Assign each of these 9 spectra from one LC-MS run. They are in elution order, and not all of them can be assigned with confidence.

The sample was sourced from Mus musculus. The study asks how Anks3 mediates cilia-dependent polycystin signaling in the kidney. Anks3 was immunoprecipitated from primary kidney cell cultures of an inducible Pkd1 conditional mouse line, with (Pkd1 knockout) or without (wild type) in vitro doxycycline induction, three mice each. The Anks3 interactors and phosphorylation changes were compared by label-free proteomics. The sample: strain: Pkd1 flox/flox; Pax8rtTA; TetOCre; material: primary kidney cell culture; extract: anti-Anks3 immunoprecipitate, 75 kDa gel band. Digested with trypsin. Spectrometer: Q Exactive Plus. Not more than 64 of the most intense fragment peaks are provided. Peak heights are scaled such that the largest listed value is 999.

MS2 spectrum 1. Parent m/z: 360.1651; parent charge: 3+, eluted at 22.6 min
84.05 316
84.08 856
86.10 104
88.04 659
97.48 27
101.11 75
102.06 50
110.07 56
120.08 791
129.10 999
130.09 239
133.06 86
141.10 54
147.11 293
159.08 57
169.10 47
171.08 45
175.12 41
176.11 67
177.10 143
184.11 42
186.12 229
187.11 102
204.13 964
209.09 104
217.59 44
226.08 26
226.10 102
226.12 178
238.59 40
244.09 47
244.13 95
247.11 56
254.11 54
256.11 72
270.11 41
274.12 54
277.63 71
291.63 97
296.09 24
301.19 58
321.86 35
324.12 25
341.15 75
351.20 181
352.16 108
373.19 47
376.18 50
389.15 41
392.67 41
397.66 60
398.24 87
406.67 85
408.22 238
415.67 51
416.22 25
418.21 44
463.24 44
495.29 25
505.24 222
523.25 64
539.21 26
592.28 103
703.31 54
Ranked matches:
* D(-18.01)KDQSDGFGK, low
* DKDQS(-18.01)DGFGK, very low
* DKD(-18.01)QSDGFGK, very low
* DKDQSD(-18.01)GFGK, very low
Same sequence; the site is what is uncertain.
Source protein: Scinderin (Scin, Q60604); Position in protein: 349-358; Measured neutral mass: 1077.473 Da
Interpreted peaks, taking the likeliest candidate:
ion	m/z
y1	147.11
y2	204.13
y3	351.20
y3++	176.11
y4	408.22
y5	523.25
b2	226.12
b3	341.15
b3++	171.08
y1-H2O	129.10
y1-NH3	130.09
y2-H2O	186.12
y2-NH3	187.11
y5-H2O	505.24
y6-H2O	592.28
b2-NH3	209.09
b3-NH3	324.12
b4-H2O++	226.10
b5-NH3	539.21
b5-NH3++	270.11
int. DQ	244.09
int. KD	244.13
immonium Q-NH3	84.05
immonium K-NH3	84.08
immonium D	88.04
immonium K	101.11
immonium F	120.08

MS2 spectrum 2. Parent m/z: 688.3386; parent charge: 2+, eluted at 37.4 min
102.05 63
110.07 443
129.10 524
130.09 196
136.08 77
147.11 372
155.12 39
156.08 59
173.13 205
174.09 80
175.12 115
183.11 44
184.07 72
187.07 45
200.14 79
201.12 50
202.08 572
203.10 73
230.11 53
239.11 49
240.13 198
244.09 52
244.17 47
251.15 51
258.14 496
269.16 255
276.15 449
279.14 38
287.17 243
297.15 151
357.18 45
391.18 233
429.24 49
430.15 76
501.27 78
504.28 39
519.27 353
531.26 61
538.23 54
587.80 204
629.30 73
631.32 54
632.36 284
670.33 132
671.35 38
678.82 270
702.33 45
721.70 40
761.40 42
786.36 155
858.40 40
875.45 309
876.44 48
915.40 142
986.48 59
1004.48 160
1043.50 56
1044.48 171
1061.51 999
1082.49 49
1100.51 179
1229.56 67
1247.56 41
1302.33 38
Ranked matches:
* GGSLGENQ(+0.98)IKDEK, fairly high
* GGSLGEN(+0.98)QIKDEK, very low
Same sequence; the site is what is uncertain.
Elemental formula: C56H94N16O24; Bonds covered: 11 of 12; Source protein: Caldesmon 1 (Cald1, E9QA16); Position in protein: 198-210; Measured neutral mass: 1374.663 Da
Interpreted peaks, taking the likeliest candidate:
ion	m/z
y1	147.11
y2	276.15
y3	391.18
y4	519.27
y5	632.36
y6	761.40
y7	875.45
y8	1004.48
y9	1061.51
y9++	531.26
y10++	587.80
y11++	631.32
b3	202.08
b11	1100.51
b12	1229.56
y1-H2O	129.10
y1-NH3	130.09
y2-H2O	258.14
y4-H2O	501.27
y8-H2O	986.48
y9-H2O	1043.50
y9-NH3	1044.48
b3-H2O	184.07
b4-H2O	297.15
b11-H2O	1082.49
a3	174.09
int. SL-CO	173.13
int. SL-H2O	183.11
int. GE	187.07
int. SL	201.12
int. EN	244.09
int. GENQ(+0.98)	430.15
immonium E	102.05

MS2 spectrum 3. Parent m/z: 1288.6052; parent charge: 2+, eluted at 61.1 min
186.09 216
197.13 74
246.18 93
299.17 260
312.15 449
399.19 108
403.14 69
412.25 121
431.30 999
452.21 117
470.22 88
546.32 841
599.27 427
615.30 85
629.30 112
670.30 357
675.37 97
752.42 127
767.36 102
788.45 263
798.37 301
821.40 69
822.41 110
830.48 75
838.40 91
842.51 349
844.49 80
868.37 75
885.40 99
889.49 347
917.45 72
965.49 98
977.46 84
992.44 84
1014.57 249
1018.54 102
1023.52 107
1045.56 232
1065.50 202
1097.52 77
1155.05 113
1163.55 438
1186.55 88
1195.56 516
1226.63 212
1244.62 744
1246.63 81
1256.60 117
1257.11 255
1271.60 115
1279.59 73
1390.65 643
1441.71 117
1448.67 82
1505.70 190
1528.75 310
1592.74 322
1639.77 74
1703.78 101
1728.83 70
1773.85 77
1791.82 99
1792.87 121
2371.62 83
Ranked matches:
* SVPVDSAEAQSGGM(+15.99)PEETLEN(+0.98)GKVK, high
Elemental formula: C106H174N28O44S; Bonds covered: 13 of 24; Source protein: ATP-dependent RNA helicase DDX18 (Ddx18, Q8K363); Position in protein: 60-84; Measured neutral mass: 2575.196 Da
Interpreted peaks:
ion	m/z
y2	246.18
y4	431.30
y5	546.32
y6	675.37
y7	788.45
y8	889.49
y9	1018.54
y11	1244.62
y13	1448.67
y14	1505.70
y15	1592.74
y17	1791.82
y23++	1195.56
y11-H2O	1226.63
y14-CH4SO	1441.71
y15-CH4SO	1528.75
y16-NH3	1703.78
y17-H2O	1773.85
y23-CH4SO++	1163.55
y23-H2O++	1186.55
b8-H2O	767.36
b9-H2O	838.40
parent-CH4SO++	1256.60
parent-H2O++	1279.59
int. VP	197.13
int. PVD	312.15
int. PVDS	399.19
int. DSAE	403.14
int. PVDSA	470.22
int. PVDSAE	599.27
parent-CH4SO++ iso1	1257.11

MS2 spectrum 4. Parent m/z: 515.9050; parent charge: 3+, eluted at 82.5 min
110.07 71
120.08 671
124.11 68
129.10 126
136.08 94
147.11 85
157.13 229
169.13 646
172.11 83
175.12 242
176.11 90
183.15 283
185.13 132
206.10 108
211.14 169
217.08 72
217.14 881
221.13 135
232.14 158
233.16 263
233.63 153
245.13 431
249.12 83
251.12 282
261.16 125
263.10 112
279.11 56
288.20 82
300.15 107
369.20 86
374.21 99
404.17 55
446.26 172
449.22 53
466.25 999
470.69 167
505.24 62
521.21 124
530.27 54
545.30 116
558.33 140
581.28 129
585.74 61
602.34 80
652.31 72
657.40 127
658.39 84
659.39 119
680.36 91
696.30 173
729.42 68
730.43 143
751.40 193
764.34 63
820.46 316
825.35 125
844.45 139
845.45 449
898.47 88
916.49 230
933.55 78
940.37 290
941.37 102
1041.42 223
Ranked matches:
* IMLFTN(+0.98)EDDPHGR, high
Elemental formula: C66H100N18O23S; Bonds covered: 10 of 12; Source protein: X-ray repair cross-complementing protein 6 (Xrcc6, P23475); Position in protein: 164-176; Measured neutral mass: 1544.693 Da
Interpreted peaks:
ion	m/z
y1	175.12
y2	232.14
y3	369.20
y4	466.25
y4++	233.63
y5	581.28
y6	696.30
y7	825.35
y8	940.37
y8++	470.69
y9	1041.42
y9++	521.21
b2	245.13
y4-NH3	449.22
y7-H2O++	404.17
y10-H2O++	585.74
a2	217.14
int. TN(+0.98)	217.08
int. FT-CO	221.13
int. LF-CO	233.16
int. FT	249.12
int. LF	261.16
immonium H	110.07
immonium F	120.08

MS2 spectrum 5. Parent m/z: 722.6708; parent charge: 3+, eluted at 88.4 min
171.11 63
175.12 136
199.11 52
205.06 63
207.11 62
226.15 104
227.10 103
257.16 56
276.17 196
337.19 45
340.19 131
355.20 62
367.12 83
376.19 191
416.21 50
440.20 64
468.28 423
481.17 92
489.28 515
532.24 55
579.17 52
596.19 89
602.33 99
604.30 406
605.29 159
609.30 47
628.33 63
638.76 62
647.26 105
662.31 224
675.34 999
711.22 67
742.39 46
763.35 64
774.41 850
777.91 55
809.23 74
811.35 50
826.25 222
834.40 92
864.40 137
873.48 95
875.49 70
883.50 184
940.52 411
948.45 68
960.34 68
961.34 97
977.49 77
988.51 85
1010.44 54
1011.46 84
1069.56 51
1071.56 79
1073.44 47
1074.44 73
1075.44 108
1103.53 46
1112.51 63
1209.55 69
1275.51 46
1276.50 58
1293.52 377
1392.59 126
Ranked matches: not identified
Measured neutral mass: 2164.991 Da

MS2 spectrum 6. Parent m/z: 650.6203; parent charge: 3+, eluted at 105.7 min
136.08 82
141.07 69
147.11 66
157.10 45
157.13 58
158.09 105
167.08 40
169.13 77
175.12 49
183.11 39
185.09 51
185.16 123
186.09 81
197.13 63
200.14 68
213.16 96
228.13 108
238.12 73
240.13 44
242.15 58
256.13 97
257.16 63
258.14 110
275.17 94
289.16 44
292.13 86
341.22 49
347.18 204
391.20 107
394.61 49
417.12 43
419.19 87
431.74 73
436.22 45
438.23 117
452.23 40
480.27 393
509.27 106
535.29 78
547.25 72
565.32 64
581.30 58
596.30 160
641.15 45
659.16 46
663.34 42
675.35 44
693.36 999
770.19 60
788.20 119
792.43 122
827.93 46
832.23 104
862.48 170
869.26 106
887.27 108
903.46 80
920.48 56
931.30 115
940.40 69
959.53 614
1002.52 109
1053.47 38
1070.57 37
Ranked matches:
* NASTFEEVVQVPSAYQK with an iron(III) ion in place of three protons (+52.911 Da); the site is not settled, fairly high
Source protein: Src substrate cortactin (Cttn, Q60598); Position in protein: 320-336; Measured neutral mass: 1948.839 Da
Interpreted peaks:
ion	m/z
y1	147.11
y2	275.17
y3	438.23
y4	509.27
y5	596.30
y6	693.36
y6++	347.18
y7	792.43
y8	920.48
b2	186.09
b7	832.23
b8	931.30
y2-H2O	257.16
y2-NH3	258.14
y6-H2O	675.35
y8-NH3	903.46
y8-NH3++	452.23
y9-NH3	1002.52
a2	158.09
int. PS-CO	157.10
int. PS-H2O	167.08
int. VP-CO	169.13
int. PS	185.09
int. VP	197.13
int. VQ-CO	200.14
int. VQ	228.13
int. PSA-H2O	238.12
int. PSA	256.13
int. YQ	292.13
int. PSAY	419.19
int. PSAYQ	547.25
immonium Y	136.08

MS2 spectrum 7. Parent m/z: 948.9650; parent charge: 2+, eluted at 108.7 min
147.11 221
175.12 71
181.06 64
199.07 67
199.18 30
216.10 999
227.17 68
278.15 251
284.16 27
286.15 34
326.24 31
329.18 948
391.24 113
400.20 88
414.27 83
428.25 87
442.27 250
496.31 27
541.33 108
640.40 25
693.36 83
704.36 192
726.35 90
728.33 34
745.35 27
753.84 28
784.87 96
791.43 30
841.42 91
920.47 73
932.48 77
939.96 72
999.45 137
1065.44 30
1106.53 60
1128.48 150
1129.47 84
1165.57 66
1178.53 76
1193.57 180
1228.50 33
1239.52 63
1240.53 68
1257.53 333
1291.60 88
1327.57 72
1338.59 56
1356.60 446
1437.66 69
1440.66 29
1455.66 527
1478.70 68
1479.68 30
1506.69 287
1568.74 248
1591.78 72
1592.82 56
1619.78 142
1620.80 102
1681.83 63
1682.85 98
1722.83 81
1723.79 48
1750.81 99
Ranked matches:
* SQLIVVEEGSEPSELMK plus a sodium ion in place of a proton (+21.982 Da), site not determined, fairly high
Source protein: Scinderin (Scin, Q60604); Position in protein: 206-222; Measured neutral mass: 1895.915 Da
Interpreted peaks:
ion	m/z
y1	147.11
y2	278.15
y3	391.24
y6	704.36
y10	1128.48
y11	1257.53
y12	1356.60
y13	1455.66
y13++	728.33
y14	1568.74
y14++	784.87
y15	1681.83
y15++	841.42
b2	216.10
b3	329.18
b4	442.27
b5	541.33
b6	640.40
b8	920.47
b11	1193.57
b14	1506.69
b15	1619.78
b16	1750.81
y11-H2O	1239.52
y12-H2O	1338.59
y13-H2O	1437.66
b2-NH3	199.07
a4	414.27
a11	1165.57
a14	1478.70
a15	1591.78
parent-H2O++	939.96
int. LI-CO	199.18
int. LI	227.17
int. LIV	326.24
y11-H2O iso1	1240.53
y15 iso1	1682.85

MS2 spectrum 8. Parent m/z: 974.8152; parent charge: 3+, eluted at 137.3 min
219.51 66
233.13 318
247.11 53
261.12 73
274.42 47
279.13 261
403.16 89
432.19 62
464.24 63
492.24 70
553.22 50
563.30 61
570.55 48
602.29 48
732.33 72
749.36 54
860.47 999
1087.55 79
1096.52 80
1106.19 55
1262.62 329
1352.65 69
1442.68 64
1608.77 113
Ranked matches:
* AFPYGNVAFPHLTSSAPSW(+31.99)PSLVDTTK, low
Measured neutral mass: 2921.424 Da
Interpreted peaks:
ion	m/z
y4	464.24
y5	563.30
y8	860.47
y11	1262.62
y15	1608.77
y20++	1087.55
y25++	1352.65
b7	749.36
b7-NH3	732.33
int. PY-CO	233.13
int. PY	261.12
int. PSW(+31.99)	403.16
int. PYGN	432.19
int. PYGNVA	602.29

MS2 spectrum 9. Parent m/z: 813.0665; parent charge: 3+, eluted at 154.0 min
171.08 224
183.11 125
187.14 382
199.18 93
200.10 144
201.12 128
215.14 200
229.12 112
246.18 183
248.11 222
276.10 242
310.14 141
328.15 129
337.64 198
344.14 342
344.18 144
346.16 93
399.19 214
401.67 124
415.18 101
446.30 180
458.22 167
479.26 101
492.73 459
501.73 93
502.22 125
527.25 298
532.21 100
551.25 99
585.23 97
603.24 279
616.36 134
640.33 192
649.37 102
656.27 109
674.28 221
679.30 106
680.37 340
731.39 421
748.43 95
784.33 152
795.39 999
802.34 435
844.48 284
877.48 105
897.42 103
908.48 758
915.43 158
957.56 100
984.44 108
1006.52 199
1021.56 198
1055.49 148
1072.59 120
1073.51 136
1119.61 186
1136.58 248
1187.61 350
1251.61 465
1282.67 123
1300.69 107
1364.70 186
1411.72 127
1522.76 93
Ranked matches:
* C(+71.04)TPTEAQLSAIDDLIDSM(+15.99)SLVK, medium
Measured neutral mass: 2436.178 Da
Interpreted peaks:
ion	m/z
y2	246.18
y4	446.30
y6	680.37
y7	795.39
y8	908.48
y9	1021.56
y10	1136.58
y11	1251.61
y12	1364.70
y14	1522.76
b2	276.10
b5	603.24
b6	674.28
b7	802.34
b8	915.43
b10	1073.51
y4-NH3++	215.14
y6-CH4SO	616.36
y7-CH4SO	731.39
y8-CH4SO	844.48
y9-CH4SO	957.56
y10-CH4SO	1072.59
y11-CH4SO	1187.61
y12-CH4SO	1300.69
b5-H2O	585.23
b6-H2O	656.27
b7-H2O	784.33
b8-H2O	897.42
b9-H2O	984.44
b10-H2O	1055.49
a2	248.11
int. LS-H2O	183.11
int. AQ	200.10
int. LS	201.12
int. ID	229.12
int. PTE-H2O	310.14
int. PTE	328.15
int. IDD	344.14
int. PTEA	399.19
int. AIDD	415.18
int. PTEAQ	527.25
int. PTEAQL	640.33